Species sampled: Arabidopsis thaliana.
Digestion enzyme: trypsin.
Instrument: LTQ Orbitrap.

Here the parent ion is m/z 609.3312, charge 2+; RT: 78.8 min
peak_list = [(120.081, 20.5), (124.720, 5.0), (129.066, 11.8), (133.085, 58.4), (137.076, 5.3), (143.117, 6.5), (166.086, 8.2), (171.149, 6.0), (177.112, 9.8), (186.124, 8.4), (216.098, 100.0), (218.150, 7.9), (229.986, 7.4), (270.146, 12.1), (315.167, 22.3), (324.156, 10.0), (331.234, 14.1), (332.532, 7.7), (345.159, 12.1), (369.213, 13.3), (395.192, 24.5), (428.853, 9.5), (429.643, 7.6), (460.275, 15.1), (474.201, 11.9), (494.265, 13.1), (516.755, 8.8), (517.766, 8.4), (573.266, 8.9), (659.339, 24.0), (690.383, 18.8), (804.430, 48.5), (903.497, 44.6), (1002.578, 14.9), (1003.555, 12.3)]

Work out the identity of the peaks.
218.150,y2 +AK
331.234,y3 +I
460.275,y4 +E
690.383,y6 +MV
804.430,y7 +N
903.497,y8 +V
216.098,b2 +TN
315.167,b3 +V
345.159,int. VNM
474.201,int. NMVE

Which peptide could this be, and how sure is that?
TNVVNMVEIAK, probability 99%

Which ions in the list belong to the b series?
b2 and b3.